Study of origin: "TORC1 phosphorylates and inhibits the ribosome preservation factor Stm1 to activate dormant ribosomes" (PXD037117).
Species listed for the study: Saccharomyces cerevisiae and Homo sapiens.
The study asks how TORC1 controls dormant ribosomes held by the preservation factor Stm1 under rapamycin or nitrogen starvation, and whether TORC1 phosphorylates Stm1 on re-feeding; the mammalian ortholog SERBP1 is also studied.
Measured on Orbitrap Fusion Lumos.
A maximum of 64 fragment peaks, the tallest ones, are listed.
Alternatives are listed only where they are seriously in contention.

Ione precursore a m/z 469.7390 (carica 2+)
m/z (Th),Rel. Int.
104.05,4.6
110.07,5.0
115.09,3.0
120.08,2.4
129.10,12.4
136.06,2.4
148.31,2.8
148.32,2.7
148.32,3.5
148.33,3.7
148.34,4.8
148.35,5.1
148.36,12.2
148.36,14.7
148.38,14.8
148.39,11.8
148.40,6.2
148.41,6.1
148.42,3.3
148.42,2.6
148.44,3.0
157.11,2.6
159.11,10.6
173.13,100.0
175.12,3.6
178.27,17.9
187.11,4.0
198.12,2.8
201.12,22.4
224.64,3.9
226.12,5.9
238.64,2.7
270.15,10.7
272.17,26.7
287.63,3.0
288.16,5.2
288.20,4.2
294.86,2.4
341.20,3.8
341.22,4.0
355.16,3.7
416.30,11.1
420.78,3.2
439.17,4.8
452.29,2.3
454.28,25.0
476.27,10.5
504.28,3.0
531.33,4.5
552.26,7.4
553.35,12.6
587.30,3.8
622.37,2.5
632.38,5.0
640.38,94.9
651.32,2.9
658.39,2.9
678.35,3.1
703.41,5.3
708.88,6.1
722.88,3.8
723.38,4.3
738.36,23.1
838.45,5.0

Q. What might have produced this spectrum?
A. {"SLSVLS(ph)PR": 0.99}

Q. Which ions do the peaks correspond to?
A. a2 = 173.13, y6-H3PO4 = 640.38, y2 = 272.17, y4-H3PO4 = 454.28, y6 = 738.36, b2 = 201.12, y5-H3PO4 = 553.35, b3-H2O = 270.15, internal SV-CO = 159.11, y4 = 552.26, b3 = 288.16, y3 = 439.17, internal SV = 187.11, y3-H3PO4 = 341.20, y1 = 175.12, y5 = 651.32, y1-H2O = 157.11